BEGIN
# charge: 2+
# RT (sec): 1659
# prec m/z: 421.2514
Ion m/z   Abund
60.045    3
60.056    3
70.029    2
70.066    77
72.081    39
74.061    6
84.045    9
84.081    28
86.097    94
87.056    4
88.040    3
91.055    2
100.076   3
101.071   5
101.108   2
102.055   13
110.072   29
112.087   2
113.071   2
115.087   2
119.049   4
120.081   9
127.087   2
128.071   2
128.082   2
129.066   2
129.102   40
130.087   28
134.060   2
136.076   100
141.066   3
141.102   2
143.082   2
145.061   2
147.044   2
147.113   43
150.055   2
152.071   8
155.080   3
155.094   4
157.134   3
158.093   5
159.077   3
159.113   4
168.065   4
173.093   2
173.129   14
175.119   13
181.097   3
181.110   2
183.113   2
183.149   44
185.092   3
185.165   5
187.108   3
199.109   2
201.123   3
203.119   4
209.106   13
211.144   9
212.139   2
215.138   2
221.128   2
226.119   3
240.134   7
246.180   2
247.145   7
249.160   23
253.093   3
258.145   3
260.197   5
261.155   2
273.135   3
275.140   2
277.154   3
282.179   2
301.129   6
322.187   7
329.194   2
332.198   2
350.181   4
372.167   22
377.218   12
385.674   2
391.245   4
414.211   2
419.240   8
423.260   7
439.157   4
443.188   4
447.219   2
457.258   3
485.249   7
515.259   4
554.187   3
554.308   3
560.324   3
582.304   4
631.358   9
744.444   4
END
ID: PIAHYIK [very high]
PTMs: none | Molecular formula: C41H64N10O9 | Theoretical neutral mass: 840.4858 Da | Share of listed intensity explained: 66% | Backbone bonds with an ion: 6 of 6 | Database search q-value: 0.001 | Precursor neutral mass: 840.488 Da
Fragment assignments: 136.076: imm Y, 86.097: imm L/I, 70.066: imm P, 183.149: a2, 147.113: y1, 129.102: y1-H2O, 110.072: imm H, 84.081: imm K-NH3, 130.087: y1-NH3, 249.160: int YI-CO, 372.167: int AHY, 631.358: y5, 211.144: b2, 419.240: b4, 322.187: int IAH, 423.260: y3, 485.249: int IAHY, 301.129: int HY, 260.197: y2, 582.304: b5, 744.444: y6, 391.245: a4, 560.324: y4, 277.154: int YI, 273.135: int HY-CO, 554.308: a5, 101.108: imm K, 414.211: int HYI, 282.179: b3

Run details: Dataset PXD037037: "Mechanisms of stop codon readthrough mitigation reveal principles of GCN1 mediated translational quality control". The study's record names Caenorhabditis elegans and Homo sapiens. The digest was prepared with trypsin. Spectra from Q Exactive HF, fragmentation method HCD.